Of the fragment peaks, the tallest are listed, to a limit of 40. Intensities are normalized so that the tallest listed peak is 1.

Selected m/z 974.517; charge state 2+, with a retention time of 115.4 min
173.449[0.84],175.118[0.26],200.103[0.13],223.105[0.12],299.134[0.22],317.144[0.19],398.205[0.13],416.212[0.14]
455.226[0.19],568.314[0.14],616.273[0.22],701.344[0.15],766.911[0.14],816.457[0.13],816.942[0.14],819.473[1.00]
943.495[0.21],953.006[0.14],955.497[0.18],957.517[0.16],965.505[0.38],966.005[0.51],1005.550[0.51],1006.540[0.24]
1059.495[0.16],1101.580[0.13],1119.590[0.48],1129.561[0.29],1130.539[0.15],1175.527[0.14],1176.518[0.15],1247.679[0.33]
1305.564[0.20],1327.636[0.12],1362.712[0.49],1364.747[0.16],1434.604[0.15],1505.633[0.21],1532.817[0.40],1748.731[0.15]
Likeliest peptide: TGGTVGIDKNWPSSFLLR
Estimated probability: 90%
Mods: none
Elemental formula: C88H138N24O26
Share of listed intensity explained: 58%
Cleavages seen: 8 of 17
Measured neutral mass: 1947.019 Da
Order not fixed by the main ion series: T1-T4, G6-I7, P12-L17
Ions assigned:
  175.118 y1
  299.134 b4-H2O
  317.144 b4
  398.205 b5-H2O
  416.212 b5
  455.226 b6-H2O
  701.344 b8
  766.911 y13 2+
  819.473 y7
  965.505 precursor-H2O 2+
  966.005 precursor-NH3 2+
  1005.550 y8
  1101.580 y9-H2O
  1119.590 y9
  1129.561 b11
  1247.679 y10
  1362.712 y11
  1532.817 y13

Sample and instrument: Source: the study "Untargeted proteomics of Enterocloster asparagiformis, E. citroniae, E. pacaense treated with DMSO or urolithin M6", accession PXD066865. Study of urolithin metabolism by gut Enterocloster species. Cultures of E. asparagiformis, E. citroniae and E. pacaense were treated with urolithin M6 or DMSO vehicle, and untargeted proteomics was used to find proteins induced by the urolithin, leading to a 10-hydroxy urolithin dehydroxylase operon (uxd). Experimental condition: material: cell lysate; treatment: vehicle (DMSO); time: 4 h. The proteins were cleaved with trypsin. The data come from Orbitrap Fusion.